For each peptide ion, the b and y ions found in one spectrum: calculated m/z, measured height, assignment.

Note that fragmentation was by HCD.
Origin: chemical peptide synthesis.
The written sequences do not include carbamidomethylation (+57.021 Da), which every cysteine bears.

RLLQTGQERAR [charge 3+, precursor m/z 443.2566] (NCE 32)
175.119  72% = y1;
201.632  23% = y3²⁺;
246.156  16% = y2;
256.171  8% = b4²⁺;
266.154  6% = y4²⁺;
270.192  18% = b2;
306.695  2% = b5²⁺;
330.183  2% = y5²⁺;
358.694  9% = y6²⁺;
383.277  54% = b3;
402.257  4% = y3;
409.217  8% = y7²⁺;
473.247  19% = y8²⁺;
511.335  41% = b4;
529.789  56% = y9²⁺;
531.300  8% = y4;
541.807  24% = b9²⁺;
577.325  10% = b10²⁺;
586.331  100% = y10²⁺;
612.383  8% = b5;
659.358  2% = y5;
669.404  15% = b6;
716.380  4% = y6;
797.463  4% = b7;
817.427  3% = y7;
926.505  8% = b8;
945.486  1% = y8

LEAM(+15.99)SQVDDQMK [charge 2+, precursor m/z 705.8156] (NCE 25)
147.113  12% = y1;
243.134  64% = b2;
278.153  12% = y2;
314.171  35% = b3;
406.212  10% = y3;
461.206  26% = b4;
475.716  1% = y8²⁺;
521.239  19% = y4;
548.238  5% = b5;
549.234  15% = y9²⁺;
584.752  82% = y10²⁺;
636.266  49% = y5;
649.274  10% = y11²⁺;
676.297  10% = b6;
735.334  47% = y6;
775.365  11% = b7;
863.393  25% = y7;
890.392  7% = b8;
950.425  100% = y8;
1005.419  3% = b9;
1097.460  28% = y9;
1133.478  4% = b10;
1168.497  62% = y10;
1264.518  4% = b11;
1297.540  5% = y11

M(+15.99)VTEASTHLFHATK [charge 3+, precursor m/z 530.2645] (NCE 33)
147.113  29% = y1;
247.111  32% = b2;
248.160  33% = y2;
319.198  24% = y3;
348.159  8% = b3;
358.708  3% = y6²⁺;
427.238  21% = y7²⁺;
437.192  2% = b8²⁺;
456.257  20% = y4;
477.761  9% = y8²⁺;
521.277  24% = y9²⁺;
556.796  51% = y10²⁺;
567.268  5% = b10²⁺;
603.325  34% = y5;
621.317  29% = y11²⁺;
635.271  3% = b6;
671.316  3% = b12²⁺;
671.841  100% = y12²⁺;
716.409  31% = y6;
721.375  17% = y13²⁺;
736.318  3% = b7;
853.468  14% = y7;
954.516  6% = y8;
1041.548  9% = y9;
1112.585  10% = y10

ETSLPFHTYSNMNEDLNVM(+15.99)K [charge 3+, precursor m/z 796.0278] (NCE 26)
147.113  15% = y1;
294.148  15% = y2;
318.130  7% = b3;
393.217  7% = y3;
507.260  14% = y4;
620.344  16% = y5;
735.371  24% = y6;
856.374  7% = y14²⁺;
864.413  28% = y7;
913.441  7% = b8;
978.435  100% = y16²⁺;
978.456  100% = y8;
1034.977  6% = y17²⁺;
1078.493  31% = y18²⁺;
1109.497  6% = y9;
1277.580  4% = b11

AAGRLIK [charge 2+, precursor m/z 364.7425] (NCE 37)
143.081  27% = b2;
147.113  51% = y1;
356.204  100% = b4;
469.288  34% = b5;
586.404  56% = y5;
657.441  67% = y6

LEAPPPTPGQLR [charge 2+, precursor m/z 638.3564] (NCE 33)
175.119  3% = y1;
243.134  21% = b2;
288.203  1% = y2;
314.171  6% = b3;
336.195  1% = y6²⁺;
384.722  9% = y7²⁺;
411.224  2% = b4;
433.248  82% = y8²⁺;
473.283  2% = y4;
481.775  100% = y9²⁺;
508.277  1% = b5;
517.293  4% = y10²⁺;
570.336  13% = y5;
671.383  3% = y6;
706.377  1% = b7;
768.436  32% = y7;
803.430  1% = b8;
865.489  47% = y8;
962.542  18% = y9;
1033.579  5% = y10;
1162.621  1% = y11

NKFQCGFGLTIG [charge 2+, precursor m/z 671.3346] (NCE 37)
189.123  100% = y2;
243.145  53% = b2;
290.171  10% = y3;
368.166  4% = b6²⁺;
390.214  46% = b3;
441.700  5% = b7²⁺;
518.272  29% = b4;
678.303  10% = b5;
735.324  19% = b6;
882.393  24% = b7;
939.414  54% = b8;
1052.498  14% = b9;
1153.546  11% = b10

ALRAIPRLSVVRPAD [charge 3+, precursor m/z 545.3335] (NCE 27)
134.045  31% = y1;
185.128  33% = b2;
302.135  70% = y3;
341.230  29% = b3;
389.756  100% = b7²⁺;
489.814  11% = b9²⁺;
525.351  53% = b5;
555.325  57% = y10²⁺;
557.304  55% = y5;
588.882  35% = b11²⁺;
611.867  24% = y11²⁺;
647.385  93% = y12²⁺;
656.373  27% = y6

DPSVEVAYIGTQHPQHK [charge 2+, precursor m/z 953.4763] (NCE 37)
213.087  17% = b2;
284.172  40% = y2;
300.119  66% = b3;
509.283  100% = y4;
528.230  71% = b5;
627.298  17% = b6;
698.336  12% = b7;
932.470  63% = y8;
1045.554  11% = y9;
1208.617  11% = y10;
1279.654  42% = y11;
1378.723  16% = y12

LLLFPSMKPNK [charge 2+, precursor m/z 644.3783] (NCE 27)
147.113  9% = y1;
227.175  65% = b2;
261.156  7% = y2;
340.259  48% = b3;
358.208  10% = y3;
401.218  25% = y7²⁺;
474.752  15% = y8²⁺;
486.303  3% = y4;
487.328  7% = b4;
531.294  11% = y9²⁺;
587.836  7% = y10²⁺;
617.344  5% = y5;
704.376  5% = y6;
801.429  100% = y7;
948.497  29% = y8;
1061.581  17% = y9

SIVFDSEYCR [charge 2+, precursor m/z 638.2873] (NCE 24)
175.119  3% = y1;
201.123  74% = b2;
300.192  45% = b3;
335.150  4% = y2;
447.260  4% = b4;
488.695  5% = y7²⁺;
498.213  10% = y3;
538.229  32% = y8²⁺;
562.287  3% = b5;
594.771  1% = y9²⁺;
627.255  7% = y4;
649.319  1% = b6;
714.288  28% = y5;
778.362  1% = b7;
829.315  59% = y6;
941.425  1% = b8;
976.383  100% = y7;
1075.451  62% = y8;
1101.456  1% = b9

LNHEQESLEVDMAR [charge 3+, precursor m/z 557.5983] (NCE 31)
175.119  27% = y1;
228.134  2% = b2;
246.156  27% = y2;
296.150  4% = y5²⁺;
311.651  1% = b5²⁺;
365.193  7% = b3;
376.172  5% = b6²⁺;
377.197  44% = y3;
419.688  15% = b7²⁺;
476.230  7% = b8²⁺;
492.223  89% = y4;
494.236  13% = b4;
540.751  5% = b9²⁺;
591.292  97% = y5;
622.294  14% = b5;
720.334  100% = y6;
751.337  19% = b6;
833.419  19% = y7;
838.369  32% = b7;
920.451  6% = y8;
951.453  11% = b8;
1080.496  14% = b9